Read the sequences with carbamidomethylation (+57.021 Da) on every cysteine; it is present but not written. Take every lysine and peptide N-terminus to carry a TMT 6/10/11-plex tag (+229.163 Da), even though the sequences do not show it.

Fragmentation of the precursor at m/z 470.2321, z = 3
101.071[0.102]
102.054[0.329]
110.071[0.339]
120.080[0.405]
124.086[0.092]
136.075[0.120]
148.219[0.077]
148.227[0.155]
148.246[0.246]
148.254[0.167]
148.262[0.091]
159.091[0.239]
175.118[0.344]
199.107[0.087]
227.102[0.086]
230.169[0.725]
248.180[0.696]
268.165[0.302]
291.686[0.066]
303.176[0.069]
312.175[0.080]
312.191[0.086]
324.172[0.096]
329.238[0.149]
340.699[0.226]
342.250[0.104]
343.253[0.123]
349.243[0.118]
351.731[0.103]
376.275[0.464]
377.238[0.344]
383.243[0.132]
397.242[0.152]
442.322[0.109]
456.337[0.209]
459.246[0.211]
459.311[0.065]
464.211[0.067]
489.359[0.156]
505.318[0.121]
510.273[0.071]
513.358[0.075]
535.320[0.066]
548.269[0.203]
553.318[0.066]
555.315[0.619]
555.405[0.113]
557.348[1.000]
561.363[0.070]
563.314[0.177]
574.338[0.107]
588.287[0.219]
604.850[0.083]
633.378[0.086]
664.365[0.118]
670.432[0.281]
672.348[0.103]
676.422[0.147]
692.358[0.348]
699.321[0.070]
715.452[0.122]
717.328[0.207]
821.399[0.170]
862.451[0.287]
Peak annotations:
- y1, 175.118
- y2, 312.175
- y3, 459.246
- y4, 588.287
- y5, 717.328
- b1, 377.238
- b2, 563.314
- b3, 692.358
- b4, 821.399
- y5-18, 699.321
- a1, 349.243
- a2, 535.320
- a3, 664.365
- immonium E, 102.054
- immonium H, 110.071
- immonium F, 120.080
- immonium W, 159.091
- tag ion, 230.169
Best hit: FWEEEFHR
Probability: 99%
Not ruled out: none close
Mods: only the fixed ones; Calculated monoisotopic mass: 1407.6774 Da; Share of listed intensity explained: 36%; Bond coverage: 7 of 7; Organism: Felis catus; Measured neutral mass: 1407.674 Da

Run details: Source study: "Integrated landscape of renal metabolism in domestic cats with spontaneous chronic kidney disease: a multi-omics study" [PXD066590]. Organism: Felis catus. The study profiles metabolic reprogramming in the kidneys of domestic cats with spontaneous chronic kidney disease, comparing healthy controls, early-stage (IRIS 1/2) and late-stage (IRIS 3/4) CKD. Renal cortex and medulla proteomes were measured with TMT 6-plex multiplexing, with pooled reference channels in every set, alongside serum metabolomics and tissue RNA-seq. Experimental condition: material: kidney cortex. Protease: trypsin. The instrument was Orbitrap Fusion Lumos.